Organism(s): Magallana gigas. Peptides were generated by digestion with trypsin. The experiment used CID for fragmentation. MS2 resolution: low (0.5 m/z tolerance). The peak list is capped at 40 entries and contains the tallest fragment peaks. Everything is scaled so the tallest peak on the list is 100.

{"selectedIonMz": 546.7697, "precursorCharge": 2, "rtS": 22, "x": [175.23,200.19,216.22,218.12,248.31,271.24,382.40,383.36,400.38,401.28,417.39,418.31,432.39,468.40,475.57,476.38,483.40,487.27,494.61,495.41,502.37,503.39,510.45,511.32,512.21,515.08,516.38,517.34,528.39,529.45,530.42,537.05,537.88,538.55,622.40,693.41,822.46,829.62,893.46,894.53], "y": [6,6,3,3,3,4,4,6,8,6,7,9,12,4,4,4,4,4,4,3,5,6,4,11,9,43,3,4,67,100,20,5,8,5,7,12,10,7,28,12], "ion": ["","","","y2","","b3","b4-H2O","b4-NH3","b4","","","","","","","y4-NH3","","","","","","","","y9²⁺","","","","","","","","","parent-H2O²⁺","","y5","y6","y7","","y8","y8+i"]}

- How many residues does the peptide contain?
  It has 10 residues.

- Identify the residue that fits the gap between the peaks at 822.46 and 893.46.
  Between the peaks lies a gap of 71.00, matching alanine (A), for which the residue mass is 71.04.

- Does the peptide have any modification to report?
  Affirmative: oxidation on M8.

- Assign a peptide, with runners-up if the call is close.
  AKAEAEQM(+15.99)AK, 99%

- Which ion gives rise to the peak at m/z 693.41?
  m/z 693.41 = y6; the last 6 residues (AEQMAK), charge 1+.

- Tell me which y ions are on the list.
  y2, y5, y6, y7, y8 and y9.

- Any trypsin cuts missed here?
  Yes: after K2 (1 in all).

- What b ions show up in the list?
  b3 and b4.